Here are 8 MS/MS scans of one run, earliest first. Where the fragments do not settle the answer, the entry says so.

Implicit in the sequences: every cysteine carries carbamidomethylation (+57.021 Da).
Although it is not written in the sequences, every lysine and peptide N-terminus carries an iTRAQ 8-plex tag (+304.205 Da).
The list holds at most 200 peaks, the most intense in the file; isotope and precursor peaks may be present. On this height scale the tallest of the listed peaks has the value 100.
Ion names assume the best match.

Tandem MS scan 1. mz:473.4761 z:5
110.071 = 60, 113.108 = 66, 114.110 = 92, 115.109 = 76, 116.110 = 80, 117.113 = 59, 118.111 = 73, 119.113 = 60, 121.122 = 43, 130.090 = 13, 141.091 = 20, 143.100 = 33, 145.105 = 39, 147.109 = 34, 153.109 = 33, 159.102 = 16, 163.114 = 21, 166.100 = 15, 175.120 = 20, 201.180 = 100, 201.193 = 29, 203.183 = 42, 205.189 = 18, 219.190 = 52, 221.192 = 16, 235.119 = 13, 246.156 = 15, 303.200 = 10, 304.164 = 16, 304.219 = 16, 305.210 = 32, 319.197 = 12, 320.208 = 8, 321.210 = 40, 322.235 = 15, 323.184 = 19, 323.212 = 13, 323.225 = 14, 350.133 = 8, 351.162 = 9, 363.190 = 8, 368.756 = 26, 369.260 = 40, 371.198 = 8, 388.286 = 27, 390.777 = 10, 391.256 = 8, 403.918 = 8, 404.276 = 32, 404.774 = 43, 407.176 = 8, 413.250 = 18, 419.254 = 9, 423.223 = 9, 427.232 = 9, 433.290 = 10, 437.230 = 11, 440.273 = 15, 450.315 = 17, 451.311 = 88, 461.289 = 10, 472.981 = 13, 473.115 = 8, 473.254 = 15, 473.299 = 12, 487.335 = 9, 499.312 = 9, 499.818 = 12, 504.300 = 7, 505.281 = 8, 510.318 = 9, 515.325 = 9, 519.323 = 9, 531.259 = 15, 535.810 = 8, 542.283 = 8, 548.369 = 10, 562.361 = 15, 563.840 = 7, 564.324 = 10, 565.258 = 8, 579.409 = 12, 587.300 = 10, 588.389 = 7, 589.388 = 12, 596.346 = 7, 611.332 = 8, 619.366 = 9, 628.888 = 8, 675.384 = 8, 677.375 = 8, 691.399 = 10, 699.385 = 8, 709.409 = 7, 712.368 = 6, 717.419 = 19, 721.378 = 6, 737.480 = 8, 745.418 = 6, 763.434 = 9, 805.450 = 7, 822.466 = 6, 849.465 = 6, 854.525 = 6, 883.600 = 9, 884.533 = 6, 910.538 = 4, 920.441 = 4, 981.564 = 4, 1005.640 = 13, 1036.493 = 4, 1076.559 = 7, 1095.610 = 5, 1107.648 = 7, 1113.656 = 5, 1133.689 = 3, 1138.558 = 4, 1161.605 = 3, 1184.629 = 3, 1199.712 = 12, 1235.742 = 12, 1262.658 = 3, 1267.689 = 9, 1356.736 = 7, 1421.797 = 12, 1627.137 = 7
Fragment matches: nothing assigned
Best hit: not identified

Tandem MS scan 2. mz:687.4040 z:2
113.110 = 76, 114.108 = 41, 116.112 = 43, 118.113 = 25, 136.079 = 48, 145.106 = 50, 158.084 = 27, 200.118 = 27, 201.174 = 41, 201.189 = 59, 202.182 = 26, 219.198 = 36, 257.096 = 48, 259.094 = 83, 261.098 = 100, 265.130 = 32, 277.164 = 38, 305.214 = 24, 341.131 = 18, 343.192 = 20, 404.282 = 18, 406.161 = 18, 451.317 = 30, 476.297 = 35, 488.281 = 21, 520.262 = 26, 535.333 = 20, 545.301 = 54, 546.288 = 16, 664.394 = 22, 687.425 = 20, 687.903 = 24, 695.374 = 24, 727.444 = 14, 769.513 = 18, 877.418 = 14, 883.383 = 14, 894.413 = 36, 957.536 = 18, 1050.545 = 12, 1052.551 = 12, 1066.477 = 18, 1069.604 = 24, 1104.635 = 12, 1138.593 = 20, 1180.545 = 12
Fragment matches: nothing assigned
Best hit: no peptide assigned

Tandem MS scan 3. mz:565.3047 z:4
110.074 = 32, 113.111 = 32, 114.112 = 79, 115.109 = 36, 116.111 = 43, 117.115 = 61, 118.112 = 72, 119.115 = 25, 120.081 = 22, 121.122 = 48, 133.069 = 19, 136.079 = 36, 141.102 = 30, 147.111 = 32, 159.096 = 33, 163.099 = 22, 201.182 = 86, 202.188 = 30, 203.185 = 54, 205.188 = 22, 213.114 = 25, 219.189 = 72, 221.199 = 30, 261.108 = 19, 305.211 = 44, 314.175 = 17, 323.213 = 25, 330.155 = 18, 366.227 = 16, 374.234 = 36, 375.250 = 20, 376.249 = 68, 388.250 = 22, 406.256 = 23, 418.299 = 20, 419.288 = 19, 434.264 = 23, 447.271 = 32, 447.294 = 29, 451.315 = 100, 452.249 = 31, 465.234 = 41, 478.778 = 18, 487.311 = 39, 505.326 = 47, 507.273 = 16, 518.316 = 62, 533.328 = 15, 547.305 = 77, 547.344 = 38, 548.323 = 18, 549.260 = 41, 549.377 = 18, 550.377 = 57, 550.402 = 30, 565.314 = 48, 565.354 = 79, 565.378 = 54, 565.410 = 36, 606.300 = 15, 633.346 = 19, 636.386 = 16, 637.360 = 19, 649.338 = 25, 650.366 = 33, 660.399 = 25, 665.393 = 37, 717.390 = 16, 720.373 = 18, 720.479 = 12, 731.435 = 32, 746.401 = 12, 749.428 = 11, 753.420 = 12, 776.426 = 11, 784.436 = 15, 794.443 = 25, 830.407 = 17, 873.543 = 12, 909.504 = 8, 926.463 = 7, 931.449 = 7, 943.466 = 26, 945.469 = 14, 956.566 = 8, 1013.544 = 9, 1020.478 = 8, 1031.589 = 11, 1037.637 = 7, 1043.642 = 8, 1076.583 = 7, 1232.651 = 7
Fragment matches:
* 451.32 = y1
* 550.38 = y2
* 376.25 = b1
* 447.29 = b2
* 518.32 = b3
* 665.39 = b4
* 794.44 = b5
* 776.43 = b5-H2O
* 1020.48 = b7-NH3
* 419.29 = a2
* 305.21 = cleaved tag
* 113.11 = reporter
* 114.11 = reporter
* 115.11 = reporter
* 116.11 = reporter
* 117.12 = reporter
* 118.11 = reporter
* 119.12 = reporter
* 121.12 = reporter
Best hit: AAAFEDQENETVVVK, probability 80%

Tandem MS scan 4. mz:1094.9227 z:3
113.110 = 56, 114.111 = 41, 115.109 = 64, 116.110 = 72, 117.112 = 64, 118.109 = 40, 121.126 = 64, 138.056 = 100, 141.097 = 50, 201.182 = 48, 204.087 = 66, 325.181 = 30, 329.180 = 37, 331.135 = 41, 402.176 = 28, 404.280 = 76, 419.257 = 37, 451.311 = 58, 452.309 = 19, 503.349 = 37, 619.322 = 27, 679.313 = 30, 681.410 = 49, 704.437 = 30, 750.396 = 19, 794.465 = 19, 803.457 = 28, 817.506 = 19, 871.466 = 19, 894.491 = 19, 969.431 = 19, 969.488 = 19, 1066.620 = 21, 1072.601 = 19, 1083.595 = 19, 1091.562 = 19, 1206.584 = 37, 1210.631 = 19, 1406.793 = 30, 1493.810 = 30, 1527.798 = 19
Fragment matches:
* 681.41 = y6
* 969.49 = y8
* 1210.63 = y10
* 1493.81 = y13
* 404.28 = b1
* 503.35 = b2
* 704.44 = b4
* 113.11 = reporter
* 114.11 = reporter
* 115.11 = reporter
* 116.11 = reporter
* 117.11 = reporter
* 118.11 = reporter
Best hit: VVSNVCEGGVDLQQSPVQLQCPLQAPR, probability 90%
Backbone bonds with an ion: 7 of 26; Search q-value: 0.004; Protein match: Sortilin-related VPS10 domain containing receptor 2 (Sorcs2, D3ZW09)

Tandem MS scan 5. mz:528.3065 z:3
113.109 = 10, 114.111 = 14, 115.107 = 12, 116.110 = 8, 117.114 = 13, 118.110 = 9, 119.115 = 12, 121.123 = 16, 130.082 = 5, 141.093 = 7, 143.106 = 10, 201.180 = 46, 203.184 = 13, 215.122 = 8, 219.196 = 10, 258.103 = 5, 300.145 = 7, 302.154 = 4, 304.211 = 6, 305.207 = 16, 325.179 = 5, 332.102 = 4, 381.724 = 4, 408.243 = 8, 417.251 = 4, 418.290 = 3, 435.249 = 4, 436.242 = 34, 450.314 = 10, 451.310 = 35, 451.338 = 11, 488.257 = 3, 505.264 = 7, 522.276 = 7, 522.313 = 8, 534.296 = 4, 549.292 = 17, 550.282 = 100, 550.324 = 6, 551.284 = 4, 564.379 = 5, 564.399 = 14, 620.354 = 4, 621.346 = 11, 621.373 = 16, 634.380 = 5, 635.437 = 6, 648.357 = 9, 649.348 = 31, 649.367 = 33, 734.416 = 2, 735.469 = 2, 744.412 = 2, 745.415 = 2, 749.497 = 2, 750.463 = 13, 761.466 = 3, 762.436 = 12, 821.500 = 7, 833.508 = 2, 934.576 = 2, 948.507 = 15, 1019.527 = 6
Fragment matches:
* 451.31 = y1
* 564.40 = y2
* 635.44 = y3
* 821.50 = y5
* 934.58 = y6
* 649.35 = b3
* 762.44 = b4
* 948.51 = b6
* 1019.53 = b7
* 744.41 = b4-H2O
* 745.42 = b4-NH3
* 621.35 = a3
* 522.31 = p-H2O^3+
* 113.11 = reporter
* 114.11 = reporter
* 115.11 = reporter
* 116.11 = reporter
* 117.11 = reporter
* 118.11 = reporter
* 119.12 = reporter
Best hit: QESLEGALK, probability 60%

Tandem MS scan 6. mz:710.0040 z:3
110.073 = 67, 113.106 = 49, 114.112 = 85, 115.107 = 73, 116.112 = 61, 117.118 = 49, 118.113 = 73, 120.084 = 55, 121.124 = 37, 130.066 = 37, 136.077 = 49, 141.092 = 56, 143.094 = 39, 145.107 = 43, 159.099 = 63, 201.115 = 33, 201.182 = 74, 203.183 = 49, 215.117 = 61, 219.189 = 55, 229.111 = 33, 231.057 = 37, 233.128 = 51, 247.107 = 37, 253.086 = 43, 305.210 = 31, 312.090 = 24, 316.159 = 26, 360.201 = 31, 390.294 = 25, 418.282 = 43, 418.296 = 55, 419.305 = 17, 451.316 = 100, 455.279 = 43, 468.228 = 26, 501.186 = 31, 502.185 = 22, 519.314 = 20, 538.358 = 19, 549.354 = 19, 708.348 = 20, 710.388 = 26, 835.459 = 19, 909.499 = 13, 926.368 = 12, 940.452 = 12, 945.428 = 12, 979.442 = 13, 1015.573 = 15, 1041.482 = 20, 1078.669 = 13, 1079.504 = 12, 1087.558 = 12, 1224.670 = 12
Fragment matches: nothing assigned
Best hit: no reliable match

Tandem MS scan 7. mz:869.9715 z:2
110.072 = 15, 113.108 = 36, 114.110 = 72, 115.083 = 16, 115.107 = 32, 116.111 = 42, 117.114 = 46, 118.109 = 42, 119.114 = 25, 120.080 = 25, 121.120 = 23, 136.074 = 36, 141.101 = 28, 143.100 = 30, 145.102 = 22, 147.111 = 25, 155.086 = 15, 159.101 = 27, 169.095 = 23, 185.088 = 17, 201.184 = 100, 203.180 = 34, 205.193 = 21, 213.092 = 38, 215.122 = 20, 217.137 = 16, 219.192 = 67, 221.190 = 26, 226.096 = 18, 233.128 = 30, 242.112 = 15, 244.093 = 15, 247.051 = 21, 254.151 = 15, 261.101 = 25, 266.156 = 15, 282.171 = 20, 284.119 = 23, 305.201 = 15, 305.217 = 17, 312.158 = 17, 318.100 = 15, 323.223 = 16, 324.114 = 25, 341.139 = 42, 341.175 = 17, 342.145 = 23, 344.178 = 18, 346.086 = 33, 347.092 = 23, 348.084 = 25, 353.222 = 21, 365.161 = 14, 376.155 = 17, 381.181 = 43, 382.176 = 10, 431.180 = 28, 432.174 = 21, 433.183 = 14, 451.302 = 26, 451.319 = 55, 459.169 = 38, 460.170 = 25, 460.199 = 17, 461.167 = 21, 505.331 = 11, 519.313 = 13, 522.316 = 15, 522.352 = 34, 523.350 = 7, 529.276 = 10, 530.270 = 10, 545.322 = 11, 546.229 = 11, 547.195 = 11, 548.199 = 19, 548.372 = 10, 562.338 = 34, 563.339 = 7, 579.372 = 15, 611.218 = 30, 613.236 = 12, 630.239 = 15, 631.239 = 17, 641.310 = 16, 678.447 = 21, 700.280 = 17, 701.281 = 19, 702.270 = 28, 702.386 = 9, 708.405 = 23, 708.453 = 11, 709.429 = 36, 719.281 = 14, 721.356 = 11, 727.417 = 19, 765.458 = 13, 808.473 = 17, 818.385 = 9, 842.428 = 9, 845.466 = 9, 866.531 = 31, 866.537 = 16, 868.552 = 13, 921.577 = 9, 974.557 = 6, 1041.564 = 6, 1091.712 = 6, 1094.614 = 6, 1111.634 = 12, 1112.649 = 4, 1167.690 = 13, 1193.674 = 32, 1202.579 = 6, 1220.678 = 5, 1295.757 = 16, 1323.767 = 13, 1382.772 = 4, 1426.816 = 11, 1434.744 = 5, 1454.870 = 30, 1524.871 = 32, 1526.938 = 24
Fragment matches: nothing assigned
Best hit: unidentified

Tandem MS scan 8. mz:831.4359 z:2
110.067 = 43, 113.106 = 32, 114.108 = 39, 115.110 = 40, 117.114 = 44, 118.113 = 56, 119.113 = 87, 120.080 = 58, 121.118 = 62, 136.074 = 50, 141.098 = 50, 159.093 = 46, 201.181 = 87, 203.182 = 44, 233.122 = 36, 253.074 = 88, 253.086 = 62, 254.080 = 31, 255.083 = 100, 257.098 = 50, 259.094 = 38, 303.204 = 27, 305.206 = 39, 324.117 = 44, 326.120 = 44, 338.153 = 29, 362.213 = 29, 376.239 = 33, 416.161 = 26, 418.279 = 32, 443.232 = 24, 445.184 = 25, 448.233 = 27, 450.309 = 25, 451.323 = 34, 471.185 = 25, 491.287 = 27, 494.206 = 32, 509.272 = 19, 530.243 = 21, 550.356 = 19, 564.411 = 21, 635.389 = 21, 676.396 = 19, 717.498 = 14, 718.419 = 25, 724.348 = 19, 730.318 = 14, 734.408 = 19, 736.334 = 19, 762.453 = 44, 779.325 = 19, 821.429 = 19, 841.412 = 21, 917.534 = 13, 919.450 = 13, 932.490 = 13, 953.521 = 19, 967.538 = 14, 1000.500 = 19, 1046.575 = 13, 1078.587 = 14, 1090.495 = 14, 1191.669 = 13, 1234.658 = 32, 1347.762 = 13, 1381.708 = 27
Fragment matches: nothing assigned
Best hit: no confident match

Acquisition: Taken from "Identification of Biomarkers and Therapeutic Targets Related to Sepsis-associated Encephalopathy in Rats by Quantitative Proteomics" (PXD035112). The sample was obtained from Rattus norvegicus. Whole brains (3 pooled per tube) lysed in SDS buffer, reduced, alkylated, trypsin digested, iTRAQ 8-plex labelled, high-pH reversed-phase fractionated into 12 fractions, nano-LC C18 with data-dependent acquisition on a TripleTOF 5600. Conditions of this sample: strain: Sprague-Dawley; material: whole brain tissue; time: 24 h after surgery; mixed groups: cecal ligation and puncture sepsis and sham surgery. Protease: trypsin. Instrument for these spectra: TripleTOF 5600.